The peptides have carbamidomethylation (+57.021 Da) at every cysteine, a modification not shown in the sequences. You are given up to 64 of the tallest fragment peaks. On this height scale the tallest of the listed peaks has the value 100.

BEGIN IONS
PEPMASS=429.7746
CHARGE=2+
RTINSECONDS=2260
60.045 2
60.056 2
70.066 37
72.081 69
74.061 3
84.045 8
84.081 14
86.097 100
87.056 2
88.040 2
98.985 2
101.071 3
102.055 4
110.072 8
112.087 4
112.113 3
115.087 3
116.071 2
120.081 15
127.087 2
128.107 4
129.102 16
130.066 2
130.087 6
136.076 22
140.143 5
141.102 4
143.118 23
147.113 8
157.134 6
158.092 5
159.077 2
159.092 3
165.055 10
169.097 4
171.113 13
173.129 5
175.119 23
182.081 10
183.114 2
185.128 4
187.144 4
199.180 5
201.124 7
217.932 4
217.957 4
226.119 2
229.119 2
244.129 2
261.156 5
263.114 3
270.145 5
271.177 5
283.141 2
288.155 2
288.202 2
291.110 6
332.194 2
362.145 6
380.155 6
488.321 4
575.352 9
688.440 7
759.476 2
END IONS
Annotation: y1 +R = 175.119; y2 +L = 288.202; y4 +SL = 488.321; y5 +S = 575.352; y6 +L = 688.440; y7 +A = 759.476; b2 +VA = 171.113; y1-NH3 = 158.092; y2-NH3 = 271.177; a2 = 143.118; internal-AL-CO = 157.134; internal-LS-CO = 173.129; internal-LS-H2O = 183.114; internal-AL = 185.128; internal-LS = 201.124; internal-LSS-H2O = 270.145; internal-LSS = 288.155; immonium S = 60.045; immonium V = 72.081; immonium L/I = 86.097; immonium R-NH3 = 112.087
Sequences that fit:
#1 VALSSLLR 80%
#2 LGISSLIR 15%
Different peptides fit this precursor.
Neutral mass: 857.535 Da

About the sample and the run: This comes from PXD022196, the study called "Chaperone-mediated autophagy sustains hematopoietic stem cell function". Species sampled: Mus musculus. The sample: material: LSK cells (Lin- Sca-1+ c-Kit+ hematopoietic stem and progenitor cells); method: GeLC-MS/MS, Q Exactive HF, positive ion mode; fraction: gel band 04. The digesting enzyme was trypsin.